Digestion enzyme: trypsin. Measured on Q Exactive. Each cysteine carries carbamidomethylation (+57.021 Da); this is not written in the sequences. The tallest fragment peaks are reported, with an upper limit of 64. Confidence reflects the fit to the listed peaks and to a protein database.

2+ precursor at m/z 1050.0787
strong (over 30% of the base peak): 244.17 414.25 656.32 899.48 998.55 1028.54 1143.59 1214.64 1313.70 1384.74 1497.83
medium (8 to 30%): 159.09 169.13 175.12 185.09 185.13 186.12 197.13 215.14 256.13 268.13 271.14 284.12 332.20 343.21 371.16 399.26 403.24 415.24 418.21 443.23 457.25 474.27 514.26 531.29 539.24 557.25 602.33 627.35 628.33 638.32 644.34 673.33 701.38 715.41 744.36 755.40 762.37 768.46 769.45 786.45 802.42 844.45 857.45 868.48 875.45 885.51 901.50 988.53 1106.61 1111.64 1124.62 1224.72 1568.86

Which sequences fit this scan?
AAQFLALAVANQVTMLNPAR [almost certain, 99%]

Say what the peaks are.
175.12 y1, 271.14 b3, 332.20 FLA internal, 343.21 y3, 418.21 b4, 443.23 NQVT internal, 457.25 y4, 514.26 b5-NH3, 531.29 b5, 602.33 b6, 701.38 y6, 715.41 b7, 786.45 b8, 802.42 y7, 885.51 b9, 901.50 y8, 1143.59 y10, 1214.64 y11, 1313.70 y12, 1384.74 y13, 1497.83 y14, 1568.86 y15
Another precursor seems to contribute: LALTFDDVLLVPGESSVVPK, charge 2, m/z 1050.09; its peaks: 185.13 b2, 244.17 y2, 399.26 b4, 875.45 b8, 899.48 y9, 988.53 b9, 998.55 y10, 1111.64 y11, 1224.72 y12